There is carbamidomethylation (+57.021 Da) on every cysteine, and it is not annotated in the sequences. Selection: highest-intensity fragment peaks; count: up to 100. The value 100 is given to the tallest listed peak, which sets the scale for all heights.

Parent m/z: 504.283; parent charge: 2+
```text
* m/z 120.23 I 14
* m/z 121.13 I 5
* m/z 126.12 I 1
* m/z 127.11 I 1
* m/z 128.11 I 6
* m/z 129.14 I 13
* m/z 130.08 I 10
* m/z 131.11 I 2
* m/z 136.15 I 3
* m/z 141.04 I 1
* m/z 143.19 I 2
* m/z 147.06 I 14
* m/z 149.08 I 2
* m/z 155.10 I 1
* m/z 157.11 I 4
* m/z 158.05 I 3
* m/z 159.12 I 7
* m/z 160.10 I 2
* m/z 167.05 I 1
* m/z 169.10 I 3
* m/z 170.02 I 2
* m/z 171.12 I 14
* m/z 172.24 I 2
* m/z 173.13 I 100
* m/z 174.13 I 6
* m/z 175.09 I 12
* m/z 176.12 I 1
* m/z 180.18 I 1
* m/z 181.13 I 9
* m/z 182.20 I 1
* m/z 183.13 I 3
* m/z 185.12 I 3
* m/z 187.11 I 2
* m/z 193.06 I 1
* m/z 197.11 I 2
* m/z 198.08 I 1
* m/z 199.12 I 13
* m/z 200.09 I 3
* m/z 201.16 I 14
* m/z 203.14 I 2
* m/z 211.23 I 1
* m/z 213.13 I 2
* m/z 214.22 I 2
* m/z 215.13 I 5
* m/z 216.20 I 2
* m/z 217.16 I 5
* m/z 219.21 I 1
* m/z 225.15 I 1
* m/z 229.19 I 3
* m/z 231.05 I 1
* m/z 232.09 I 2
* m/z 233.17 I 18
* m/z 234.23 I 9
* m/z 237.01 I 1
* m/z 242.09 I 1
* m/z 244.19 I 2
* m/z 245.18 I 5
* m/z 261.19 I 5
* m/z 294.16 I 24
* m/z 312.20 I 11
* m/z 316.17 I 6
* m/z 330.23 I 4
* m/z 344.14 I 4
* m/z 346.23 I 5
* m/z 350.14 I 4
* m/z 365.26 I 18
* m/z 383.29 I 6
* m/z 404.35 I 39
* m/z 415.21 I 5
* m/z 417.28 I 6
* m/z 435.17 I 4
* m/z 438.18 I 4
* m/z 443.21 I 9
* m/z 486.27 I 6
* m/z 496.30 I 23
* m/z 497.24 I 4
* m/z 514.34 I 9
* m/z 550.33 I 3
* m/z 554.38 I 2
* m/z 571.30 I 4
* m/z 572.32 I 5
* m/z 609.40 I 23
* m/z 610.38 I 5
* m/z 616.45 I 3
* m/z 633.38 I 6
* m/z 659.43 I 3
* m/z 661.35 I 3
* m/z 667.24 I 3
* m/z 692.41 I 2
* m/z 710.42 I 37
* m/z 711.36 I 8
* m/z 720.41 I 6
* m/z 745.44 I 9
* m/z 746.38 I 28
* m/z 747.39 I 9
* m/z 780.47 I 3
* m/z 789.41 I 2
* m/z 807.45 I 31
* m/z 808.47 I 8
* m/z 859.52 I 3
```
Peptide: SIPTLMAFK
Confidence: 0.99
Elemental formula: C47H78N10O12S; Intensity explained: 50%; Cleavages seen: 7 of 8; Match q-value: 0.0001; Species: Mycolicibacterium smegmatis; Residues the ladder does not order: S1-I2
Assigned peaks: 120.23 imm F, 129.14 y1-H2O, 147.06 y1, 173.13 a2, 183.13 b2-H2O, 201.16 b2, 294.16 y2, 365.26 y3, 404.35 y7++, 496.30 y4, 497.24 y4 M+1, 609.40 y5, 610.38 y5 M+1, 692.41 y6-H2O, 710.42 y6, 711.36 y6 M+1, 807.45 y7, 808.47 y7 M+1

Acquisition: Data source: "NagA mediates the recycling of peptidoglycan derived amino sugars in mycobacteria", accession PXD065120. Sample source (organism): Mycolicibacterium smegmatis. Sample details: material: whole cells; medium: Middlebrook 7H9; time: mid-exponential phase (OD600 0.8); genotype: nagA deletion mutant. The peptides come from proteins digested with trypsin. The instrument was Orbitrap Fusion. Fragment tolerance: 0.5 m/z.